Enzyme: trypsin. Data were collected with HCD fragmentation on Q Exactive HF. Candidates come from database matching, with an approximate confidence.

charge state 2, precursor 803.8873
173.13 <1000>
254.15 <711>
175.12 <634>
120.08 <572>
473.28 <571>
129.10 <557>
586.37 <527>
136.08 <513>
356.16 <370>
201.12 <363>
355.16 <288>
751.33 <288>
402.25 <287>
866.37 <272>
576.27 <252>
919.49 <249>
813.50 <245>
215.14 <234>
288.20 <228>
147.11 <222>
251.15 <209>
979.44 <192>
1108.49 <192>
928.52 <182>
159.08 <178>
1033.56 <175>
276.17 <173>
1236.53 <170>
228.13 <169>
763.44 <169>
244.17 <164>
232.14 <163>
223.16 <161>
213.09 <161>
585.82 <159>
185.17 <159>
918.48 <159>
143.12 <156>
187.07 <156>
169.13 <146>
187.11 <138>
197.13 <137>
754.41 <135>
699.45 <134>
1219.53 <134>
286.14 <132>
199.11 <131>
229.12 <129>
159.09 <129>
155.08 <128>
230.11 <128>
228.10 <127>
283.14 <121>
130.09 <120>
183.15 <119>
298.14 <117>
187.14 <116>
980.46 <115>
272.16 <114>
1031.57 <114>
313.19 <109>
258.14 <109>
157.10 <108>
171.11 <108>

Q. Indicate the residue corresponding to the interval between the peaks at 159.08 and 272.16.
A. The gap comes to 113.08. The residue that fits is leucine or isoleucine (L/I), residue mass 113.08.

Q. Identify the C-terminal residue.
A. R = arginine.

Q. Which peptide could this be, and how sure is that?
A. GTLVQELDFENEGR (confidence 0.99)

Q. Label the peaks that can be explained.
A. 254.15: b_3-H2O | 175.12: y_1 | 120.08: imm(F) | 751.33: y_6 | 866.37: y_7 | 979.44: y_8 | 1108.49: y_9 | 159.08: b_2 | 244.17: a_3 | 232.14: y_2 | 1219.53: y_10-NH3 | 272.16: b_3